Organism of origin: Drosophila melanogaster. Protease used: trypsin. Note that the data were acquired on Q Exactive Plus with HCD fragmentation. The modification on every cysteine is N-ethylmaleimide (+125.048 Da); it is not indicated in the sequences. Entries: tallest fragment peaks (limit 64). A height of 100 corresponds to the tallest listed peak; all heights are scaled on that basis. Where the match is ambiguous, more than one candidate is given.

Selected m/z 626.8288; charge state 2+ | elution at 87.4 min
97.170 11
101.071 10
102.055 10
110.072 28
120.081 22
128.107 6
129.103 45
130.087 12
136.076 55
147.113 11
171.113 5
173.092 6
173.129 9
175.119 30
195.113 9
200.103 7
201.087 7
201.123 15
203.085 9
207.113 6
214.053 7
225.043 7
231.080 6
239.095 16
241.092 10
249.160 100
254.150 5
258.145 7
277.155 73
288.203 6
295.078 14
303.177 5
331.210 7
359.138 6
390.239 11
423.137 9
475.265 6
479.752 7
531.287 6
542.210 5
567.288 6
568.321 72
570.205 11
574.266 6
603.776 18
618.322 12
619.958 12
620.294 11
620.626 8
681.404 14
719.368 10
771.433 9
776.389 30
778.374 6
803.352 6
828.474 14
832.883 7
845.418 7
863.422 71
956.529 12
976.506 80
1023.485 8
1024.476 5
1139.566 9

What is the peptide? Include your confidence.
1) IYLSGTSEAGVR: 0.99

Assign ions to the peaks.
175.12 = y1, 331.21 = y3, 531.29 = y5, 618.32 = y6, 719.37 = y7, 776.39 = y8, 863.42 = y9, 976.51 = y10, 1139.57 = y11, 277.16 = b2, 390.24 = b3, 845.42 = y9-H2O, 479.75 = y10-H2O(2+), 249.16 = a2, 173.09 = EA-CO internal, 173.13 = LS-CO internal, 201.09 = EA internal, 201.12 = LS internal, 258.15 = LSG internal, 102.06 = imm(E), 136.08 = imm(Y)

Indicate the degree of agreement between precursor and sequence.
The calculated value is m/z 626.8302, and the resulting error is -2.3 ppm.